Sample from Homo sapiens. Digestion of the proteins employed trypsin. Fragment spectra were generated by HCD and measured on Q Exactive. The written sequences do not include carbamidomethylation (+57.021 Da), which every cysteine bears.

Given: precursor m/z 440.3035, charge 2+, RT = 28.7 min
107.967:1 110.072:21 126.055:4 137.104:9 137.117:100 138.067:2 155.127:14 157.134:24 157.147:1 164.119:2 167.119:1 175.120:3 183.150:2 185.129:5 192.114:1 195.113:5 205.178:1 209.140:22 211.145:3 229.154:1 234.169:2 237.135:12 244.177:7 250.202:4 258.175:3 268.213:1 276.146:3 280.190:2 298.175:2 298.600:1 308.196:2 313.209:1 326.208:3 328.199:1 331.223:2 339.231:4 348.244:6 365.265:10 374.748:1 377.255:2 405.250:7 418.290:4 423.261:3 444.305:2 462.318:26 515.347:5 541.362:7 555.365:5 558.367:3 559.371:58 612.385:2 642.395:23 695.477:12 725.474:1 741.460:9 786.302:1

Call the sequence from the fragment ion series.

The neutral mass calculated from the precursor m/z 440.3035 and charge 2+ is 878.592 Da.

Starting from water plus a proton (19.018), the y series reads from the C-terminus:
y1 155.127: +136.109 = K(+8.01)
y2 268.213: +113.086 = L/I
y3 365.265: +97.052 = P
y4 462.318: +97.053 = P
y5 559.371: +97.053 = P
y6 695.477: +136.106 = K(+8.01)
From the last y ion up to MH+: 184.12 = a gap that fits A + L/I (order open)

b-ion ladder, read starting at the N-terminus, from a single proton (1.007):
b2 185.129: +184.122 = a gap that fits A + L/I (order open)
b? 418.290: +233.161 = an open gap
b? 515.347: +97.057 = P
b? 725.474: +210.127 = a gap that fits L/I + P (order open)
Subtract the last b ion from the whole peptide (MH+, less water): 136.12 = K(+8.01)

Combined: [184.122]K(+8)PPPLK(+8). These steps give only the mass of each gap. L = Leu or Ile.

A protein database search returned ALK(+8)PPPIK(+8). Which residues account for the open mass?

The gap of 184.122 is AL, calculated 184.121.
Calculated mass 878.592 Da; observed 878.592 Da.

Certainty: very strong, 99%
Fragment ions: y1-H2O at 137.117, y1 at 155.127, a2 at 157.134, b2-H2O at 167.119, b2 at 185.129, y2-H2O at 250.202, b5 2+ at 258.175, y2 at 268.213, y5 2+ at 280.190, PPI internal at 308.196, K(+8)PP internal at 331.223, y6 2+ at 348.244, y3 at 365.265, PPPI internal at 405.250, b4 at 418.290, y4-H2O at 444.305, y4 at 462.318, b5 at 515.347, y5 at 559.371, y6 at 695.477, b7 at 725.474